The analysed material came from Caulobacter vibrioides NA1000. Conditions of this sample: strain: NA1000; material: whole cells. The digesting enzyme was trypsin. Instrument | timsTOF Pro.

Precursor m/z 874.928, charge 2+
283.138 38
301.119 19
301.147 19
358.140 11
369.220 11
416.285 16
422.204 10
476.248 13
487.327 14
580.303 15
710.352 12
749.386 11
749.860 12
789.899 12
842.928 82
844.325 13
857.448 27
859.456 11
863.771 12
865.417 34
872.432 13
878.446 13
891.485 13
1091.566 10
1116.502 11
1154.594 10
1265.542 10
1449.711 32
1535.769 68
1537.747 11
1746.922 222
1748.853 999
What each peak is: 416.29 -> y4 | 487.33 -> y5 +A | 749.39 -> y7 +DM(ox) | 1091.57 -> y10 +TIQ | 301.15 -> b3 +DGK | 872.43 -> b8 | 283.14 -> b3-18 | 842.93 -> p-64(2+) | 1748.85 -> p
Call: DGKPMETIQDM(ox)AGLVK (confidence 0.90)
PTMs: oxidation on M11; Monoisotopic mass: 1747.8485 Da; Explained intensity: 67%; Taxon: Caulobacter vibrioides; Neutral mass: 1747.841 Da